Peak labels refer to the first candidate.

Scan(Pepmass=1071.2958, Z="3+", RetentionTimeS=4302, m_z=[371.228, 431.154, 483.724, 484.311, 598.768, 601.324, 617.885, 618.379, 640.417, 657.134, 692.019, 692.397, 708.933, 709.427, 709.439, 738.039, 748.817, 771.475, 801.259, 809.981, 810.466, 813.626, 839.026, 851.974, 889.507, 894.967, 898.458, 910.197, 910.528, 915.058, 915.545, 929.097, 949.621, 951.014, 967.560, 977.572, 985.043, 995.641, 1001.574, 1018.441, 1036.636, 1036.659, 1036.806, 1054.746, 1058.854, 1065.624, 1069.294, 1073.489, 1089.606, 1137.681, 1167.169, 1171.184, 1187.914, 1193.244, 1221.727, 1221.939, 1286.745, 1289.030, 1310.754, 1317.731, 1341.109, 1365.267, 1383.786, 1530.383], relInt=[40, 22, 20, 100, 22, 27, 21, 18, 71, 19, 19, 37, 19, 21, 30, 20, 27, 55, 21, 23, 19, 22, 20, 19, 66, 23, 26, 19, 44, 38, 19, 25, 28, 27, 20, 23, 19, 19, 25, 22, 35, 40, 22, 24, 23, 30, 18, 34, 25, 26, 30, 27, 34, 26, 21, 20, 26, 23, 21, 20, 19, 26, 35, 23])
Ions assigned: [(771.475, "y7"), (1001.574, "y9"), (1286.745, "y12"), (1383.786, "y13"), (692.397, "y13^2"), (889.507, "y17^2"), (640.417, "b6"), (949.621, "b9"), (1036.659, "b10"), (617.885, "b12^2"), (809.981, "b16^2"), (915.058, "b18^2"), (708.933, "b14-H2O^2"), (709.427, "b14-NH3^2"), (1310.754, "b26-NH3^2"), (1065.624, "prec-NH3^3"), (371.228, "int(LGSL)"), (709.439, "b14-H2O^2 iso1")]
Ranked matches:
1. RLGSLLPVLSPTSLPSPLPATLETPVPAFLK [probable, 90%]
Mods: none | Precursor mass error: +0.7 ppm | Share of listed intensity explained: 35% | Cleavages seen: 10 of 30 | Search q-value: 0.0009 | Source protein: Nestin (NES, P48681) | Location: 343-373 | Species: Homo sapiens | Measured neutral mass: 3210.866 Da | Order not shown by the fragments: R1-L6, P7-L9, P11-T12, S13-L14, P15-S16, P17-L18, A20-L22, E23-T24, P25-K31

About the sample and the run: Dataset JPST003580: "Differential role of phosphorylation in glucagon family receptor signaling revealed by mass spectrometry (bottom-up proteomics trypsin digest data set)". The sample under study is from Homo sapiens. FreeStyle 293-F lysates; anti-FLAG (or streptavidin) enrichment on AssayMap Bravo; reduction, alkylation, trypsin/Lys-C digest; nanoElute C18 80 min gradient on timsTOF Pro, DDA-PASEF and DIA-PASEF; Mascot search and Skyline quantification. Recorded for this sample: strain: FreeStyle 293-F; material: cells; treatment: glucagon (1-29); dose: 1 µM; time: 10 min. Proteins were subjected to digestion with trypsin.